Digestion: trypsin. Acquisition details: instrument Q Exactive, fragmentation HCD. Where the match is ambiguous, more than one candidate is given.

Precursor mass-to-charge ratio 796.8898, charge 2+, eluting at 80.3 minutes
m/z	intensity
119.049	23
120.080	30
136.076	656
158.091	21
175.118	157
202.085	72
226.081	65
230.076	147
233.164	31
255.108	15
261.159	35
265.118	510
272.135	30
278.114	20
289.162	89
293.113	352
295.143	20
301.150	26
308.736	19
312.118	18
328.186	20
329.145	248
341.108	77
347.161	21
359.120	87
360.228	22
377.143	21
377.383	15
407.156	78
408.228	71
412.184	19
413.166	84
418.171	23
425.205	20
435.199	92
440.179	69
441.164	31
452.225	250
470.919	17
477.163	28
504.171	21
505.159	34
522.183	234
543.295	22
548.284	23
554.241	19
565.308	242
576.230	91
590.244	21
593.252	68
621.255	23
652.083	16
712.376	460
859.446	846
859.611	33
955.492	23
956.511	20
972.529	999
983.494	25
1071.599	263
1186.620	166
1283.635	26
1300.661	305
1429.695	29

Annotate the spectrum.
y1 +R 175.118, y2 +N 289.162, y3 +Y 452.225, y4 +I 565.308, y5 +F 712.376, y6 +F 859.446, y7 +L 972.529, y8 +V 1071.599, y9 +D 1186.620, y10 +N 1300.661, y11 +E 1429.695, b2 +YE 293.113, b3 +N 407.156, b4 +D 522.183, b5 +V 621.255, y1-17 158.091, y2-17 272.135, y3-17 435.199, y4-17 548.284, y10-17 1283.635, b4-18 504.171, b4-17 505.159, a2 265.118, a5 593.252, int(ND) 230.076, int(LF-28) 233.164, int(LF) 261.159, int(YN) 278.114, int(FF) 295.143, int(DVL) 328.186, int(NDV) 329.145, int(END-18) 341.108, int(END) 359.120, int(VLF) 360.228, int(LFF) 408.228, immonium F 120.080, immonium Y 136.076

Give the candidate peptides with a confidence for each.
YENDVLFFIYNR, 0.99

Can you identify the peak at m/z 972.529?
m/z 972.529 represents y7, namely the last 7 residues (LFFIYNR), charge 1+.

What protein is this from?
Low molecular mass lipoprotein PBMHPC-21 (P09337), residues 212 to 223 (other genes whose proteins hold it: 7).

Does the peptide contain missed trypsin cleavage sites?
Zero.

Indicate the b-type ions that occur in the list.
b2, b3, b4 and b5.